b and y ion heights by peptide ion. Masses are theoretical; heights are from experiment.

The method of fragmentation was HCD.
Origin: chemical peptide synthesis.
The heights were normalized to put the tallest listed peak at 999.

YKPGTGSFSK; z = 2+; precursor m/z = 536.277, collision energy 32
147.113 17 y1
234.145 20 y2
292.166 238 b2
313.661 1 y6 2+
381.213 23 y3
389.218 4 b3
390.698 236 y8 2+
446.240 8 b4
454.745 62 y9 2+
468.245 16 y4
525.267 27 y5
626.314 36 y6
683.336 74 y7
691.341 1 b7
780.389 999 y8
838.409 2 b8
908.484 4 y9
925.441 1 b9

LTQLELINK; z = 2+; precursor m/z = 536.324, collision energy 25
147.113 169 y1
215.139 707 b2
261.156 598 y2
343.198 324 b3
374.240 320 y3
429.258 572 y7 2+
456.282 161 b4
479.782 511 y8 2+
487.324 373 y4
585.324 143 b5
616.366 690 y5
698.408 198 b6
729.451 936 y6
811.492 98 b7
857.509 999 y7
925.535 9 b8
958.557 353 y8

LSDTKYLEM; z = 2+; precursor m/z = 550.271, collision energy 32
150.058 999 y1
201.123 562 b2
279.101 113 y2
316.150 67 b3
417.198 115 b4
545.293 122 b5
555.248 60 y4
683.343 211 y5
708.356 717 b6
784.391 352 y6
821.440 253 b7
899.418 504 y7
950.483 223 b8
986.450 733 y8

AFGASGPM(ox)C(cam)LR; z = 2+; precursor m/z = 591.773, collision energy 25
175.119 75 y1
219.113 303 b2
276.134 589 b3
288.203 33 y2
346.665 64 y5 2+
347.171 274 b4
375.175 89 y6 2+
418.691 329 y7 2+
434.203 138 b5
448.234 69 y3
454.210 119 y8 2+
482.721 328 y9 2+
491.225 62 b6
556.255 274 y10 2+
595.269 9 y4
692.322 385 y5
749.343 678 y6
836.375 999 y7
907.412 168 y8
964.434 899 y9
1008.428 9 b10

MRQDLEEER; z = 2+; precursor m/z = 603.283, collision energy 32
175.119 724 y1
288.149 159 b2
304.162 999 y2
433.204 182 y3
531.234 600 b4
537.762 66 y8 2+
562.247 167 y4
644.318 133 b5
675.331 477 y5
773.361 401 b6
790.358 150 y6
902.404 655 b7
918.416 315 y7
1031.446 335 b8

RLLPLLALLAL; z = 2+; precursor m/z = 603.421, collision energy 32
132.102 188 y1
203.139 181 y2
353.752 230 b6 2+
389.271 483 b7 2+
445.813 112 b8 2+
593.413 153 b5
706.497 255 b6
777.535 999 b7
890.619 832 b8
1003.703 242 b9
1074.740 41 b10

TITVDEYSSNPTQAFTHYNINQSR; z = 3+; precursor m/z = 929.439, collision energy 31
175.119 141 y1
215.139 999 b2
262.151 112 y2
316.187 672 b3
390.210 78 y3
504.252 302 y4
516.255 45 y8 2+
530.282 67 b5
617.337 122 y5
675.831 68 y11 2+
731.379 413 y6
739.860 54 y12 2+
790.384 69 y13 2+
838.911 867 y14 2+
894.443 400 y7
895.932 184 y15 2+
939.448 259 y16 2+
982.964 411 y17 2+
1031.502 362 y8
1064.496 276 y18 2+
1129.017 110 y19 2+
1132.549 340 y9
1236.065 77 y21 2+
1279.618 317 y10
1286.589 100 y22 2+
1350.655 283 y11
1478.714 104 y12
1676.814 172 y14

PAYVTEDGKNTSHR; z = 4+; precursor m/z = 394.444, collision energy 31
156.593 37 y2 2+
169.097 627 b2
175.119 388 y1
200.109 27 y3 2+
250.632 28 y4 2+
267.144 264 y7 3+
305.486 80 y8 3+
307.654 60 y5 2+
312.178 336 y2
332.160 999 b3
348.500 15 y9 3+
371.701 132 y6 2+
382.183 52 y10 3+
399.210 320 y3
400.212 621 y7 2+
431.229 355 b4
457.726 778 y8 2+
500.258 444 y4
522.247 315 y9 2+
532.277 84 b5
572.771 598 y10 2+
614.300 830 y5
622.305 249 y11 2+
661.319 15 b6
703.837 31 y12 2+
742.395 47 y6
799.417 111 y7
914.444 101 y8
1043.486 26 y9
1144.534 15 y10

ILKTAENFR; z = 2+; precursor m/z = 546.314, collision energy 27
175.119 20 y1
227.175 158 b2
322.187 10 y2
355.270 45 b3
433.230 999 y7 2+
436.230 48 y3
456.318 71 b4
489.772 342 y8 2+
527.355 16 b5
565.273 73 y4
636.310 217 y5
656.398 13 b6
737.358 679 y6
770.441 3 b7
865.453 428 y7
917.509 3 b8
978.537 37 y8

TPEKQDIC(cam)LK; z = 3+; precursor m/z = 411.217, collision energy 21
147.113 34 y1
199.108 47 b2
260.197 16 y2
267.159 5 y4 2+
292.656 5 b5 2+
328.150 5 b3
350.169 51 b6 2+
388.702 6 y6 2+
406.711 5 b7 2+
420.228 111 y3
452.750 50 y7 2+
456.245 23 b4
486.726 10 b8 2+
517.271 210 y8 2+
533.312 60 y4
565.797 999 y9 2+
648.339 57 y5
699.331 21 b6
776.397 33 y6
904.492 23 y7

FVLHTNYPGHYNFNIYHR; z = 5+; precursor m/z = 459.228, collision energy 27
156.593 36 y2 2+
175.119 187 y1
238.124 110 y3 2+
247.144 141 b2
294.666 62 y4 2+
312.178 498 y2
421.872 40 y9 3+
425.222 36 y6 2+
473.230 134 y11 3+
475.241 999 y3
481.898 17 b12 3+
482.243 68 y7 2+
497.287 22 b4
527.585 36 y12 3+
563.775 91 y8 2+
583.791 30 b10 2+
588.325 233 y4
599.281 200 y14 3+
632.305 90 y9 2+
644.968 82 y15 3+
660.815 73 y10 2+
702.368 117 y5
709.342 273 y11 2+
712.378 39 b6
722.344 311 b12 2+
790.873 66 y12 2+
795.878 114 b13 2+
847.895 27 y13 2+
849.437 38 y6
852.900 57 b14 2+
875.441 31 b7
898.419 33 y14 2+
963.480 51 y7
1029.515 18 b9
1126.543 30 y8

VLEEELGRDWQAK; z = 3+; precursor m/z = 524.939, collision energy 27
147.113 12 y1
213.160 111 b2
218.150 17 y2
342.202 8 b3
346.208 4 y3
430.722 13 y7 2+
487.264 20 y8 2+
532.288 23 y4
551.786 36 y9 2+
616.307 127 y10 2+
647.315 3 y5
680.828 999 y11 2+
737.370 386 y12 2+
803.416 3 y6
860.437 5 y7
973.521 5 y8

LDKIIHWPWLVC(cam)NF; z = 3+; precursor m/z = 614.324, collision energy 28
166.086 468 y1
229.118 79 b2
280.129 213 y2
357.213 66 b3
440.160 152 y3
453.763 37 b7 2+
470.297 70 b4
502.290 50 b8 2+
583.381 82 b5
595.329 503 b9 2+
651.872 999 b10 2+
701.406 597 b11 2+
781.421 102 b12 2+
838.443 101 b13 2+
906.520 245 b7
1189.652 115 b9
1302.736 132 b10
1401.804 74 b11

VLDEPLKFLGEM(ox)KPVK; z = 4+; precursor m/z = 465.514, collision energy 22
147.113 27 y1
213.160 179 b2
309.686 38 y5 2+
343.234 13 y3
402.718 17 y7 2+
459.260 50 y8 2+
468.276 177 y12 3+
511.290 44 y13 3+
532.794 16 y9 2+
549.632 999 y14 3+
587.327 856 y15 3+
596.842 18 y10 2+
701.910 186 y12 2+
766.431 36 y13 2+
823.945 28 y14 2+